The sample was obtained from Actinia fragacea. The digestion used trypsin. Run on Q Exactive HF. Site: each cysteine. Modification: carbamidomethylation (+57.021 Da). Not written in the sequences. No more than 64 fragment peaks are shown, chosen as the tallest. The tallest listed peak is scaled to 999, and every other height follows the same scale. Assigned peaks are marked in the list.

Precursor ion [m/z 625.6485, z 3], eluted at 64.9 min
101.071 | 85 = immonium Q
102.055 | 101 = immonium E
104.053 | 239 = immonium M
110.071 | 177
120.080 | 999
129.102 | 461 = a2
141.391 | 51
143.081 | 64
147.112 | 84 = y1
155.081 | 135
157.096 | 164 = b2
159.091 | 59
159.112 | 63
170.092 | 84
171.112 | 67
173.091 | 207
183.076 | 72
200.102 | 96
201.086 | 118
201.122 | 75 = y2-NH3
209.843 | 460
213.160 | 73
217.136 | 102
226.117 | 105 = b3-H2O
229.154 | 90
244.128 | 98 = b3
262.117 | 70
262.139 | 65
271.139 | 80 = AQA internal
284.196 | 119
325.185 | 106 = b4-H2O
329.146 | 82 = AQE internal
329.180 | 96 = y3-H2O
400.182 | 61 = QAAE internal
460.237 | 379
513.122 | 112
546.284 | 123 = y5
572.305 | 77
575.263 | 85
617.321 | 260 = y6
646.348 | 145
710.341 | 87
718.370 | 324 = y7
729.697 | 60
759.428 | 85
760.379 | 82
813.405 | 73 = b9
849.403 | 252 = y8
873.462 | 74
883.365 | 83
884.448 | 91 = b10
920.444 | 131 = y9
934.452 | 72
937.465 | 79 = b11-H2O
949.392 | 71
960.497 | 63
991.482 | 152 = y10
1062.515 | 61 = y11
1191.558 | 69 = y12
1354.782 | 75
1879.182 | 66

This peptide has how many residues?
A total of 20 residues.

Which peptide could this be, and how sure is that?
GVSVAQAAEAAAMTAAQEAK 0.99

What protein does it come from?
Low-density lipoprotein receptor 1-like isoform X1 (LOC116303266, A0A6P8IP65, Actinia tenebrosa), residues 194 to 213.

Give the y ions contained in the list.
y1, y5, y6, y7, y8, y9, y10, y11 and y12.

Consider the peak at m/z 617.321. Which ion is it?
The ion at m/z 617.321 is y6, corresponding to the last 6 residues (AAQEAK), charge 1+.